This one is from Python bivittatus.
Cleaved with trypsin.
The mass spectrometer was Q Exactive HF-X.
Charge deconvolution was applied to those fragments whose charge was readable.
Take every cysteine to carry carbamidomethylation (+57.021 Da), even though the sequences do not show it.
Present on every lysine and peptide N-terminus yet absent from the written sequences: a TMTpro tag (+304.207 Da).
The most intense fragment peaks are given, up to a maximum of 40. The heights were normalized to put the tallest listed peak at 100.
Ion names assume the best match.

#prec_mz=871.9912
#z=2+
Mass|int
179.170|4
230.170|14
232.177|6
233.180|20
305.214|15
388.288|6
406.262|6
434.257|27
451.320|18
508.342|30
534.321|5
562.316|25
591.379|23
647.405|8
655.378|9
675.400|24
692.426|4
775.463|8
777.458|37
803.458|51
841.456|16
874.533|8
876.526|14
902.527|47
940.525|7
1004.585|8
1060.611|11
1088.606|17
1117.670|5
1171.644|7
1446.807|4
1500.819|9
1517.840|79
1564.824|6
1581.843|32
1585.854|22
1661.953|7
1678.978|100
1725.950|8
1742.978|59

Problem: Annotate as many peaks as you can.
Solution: intact tag 305.214, a1 406.262, b1 434.257, y1 451.320, y2 508.342, a2 534.321, b2 562.316, y3-CH4SO 591.379, a3 647.405, y3 655.378, b3 675.400, a4 775.463, y4-CH4SO 777.458, b4 803.458, y4 841.456, a5 874.533, y5-CH4SO 876.526, b5 902.527, y5 940.525, y6-CH4SO 1004.585, a6 1060.611, b6 1088.606, y7-CH4SO 1117.670, b7-CH4SO 1171.644, precursor 1742.978

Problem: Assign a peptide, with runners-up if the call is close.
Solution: EQLQVWM(+15.99)GK (prob. 99%)

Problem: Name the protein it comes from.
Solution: Serpin H1 (SERPINH1, A0A9F2REF2), residues 290 to 298.

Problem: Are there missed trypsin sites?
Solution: No missed sites.

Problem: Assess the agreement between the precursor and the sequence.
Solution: The calculated value is m/z 871.9914, and the resulting error is -0.2 ppm.